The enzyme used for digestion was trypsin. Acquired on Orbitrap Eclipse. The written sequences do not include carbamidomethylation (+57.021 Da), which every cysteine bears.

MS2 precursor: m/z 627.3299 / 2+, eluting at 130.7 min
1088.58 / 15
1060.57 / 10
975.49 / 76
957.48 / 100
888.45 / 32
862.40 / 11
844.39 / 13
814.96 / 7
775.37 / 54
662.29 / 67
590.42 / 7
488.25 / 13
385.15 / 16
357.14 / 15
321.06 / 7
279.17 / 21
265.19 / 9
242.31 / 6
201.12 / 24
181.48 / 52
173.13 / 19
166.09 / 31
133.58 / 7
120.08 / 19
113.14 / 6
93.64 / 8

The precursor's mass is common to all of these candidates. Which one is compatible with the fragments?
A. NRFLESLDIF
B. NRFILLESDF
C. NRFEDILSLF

Option: C; peptide: NRFEDILSLF.

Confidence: 99%
Explained peaks: 957.48 -> b8-H2O | 975.49 -> b8 | 662.29 -> b5 | 775.37 -> b6 | 888.45 -> b7 | 166.09 -> y1 | 201.12 -> internal-LS | 279.17 -> y2 | 173.13 -> internal-LS-CO | 120.08 -> Imm-F | 1088.58 -> b9 | 488.25 -> b8²⁺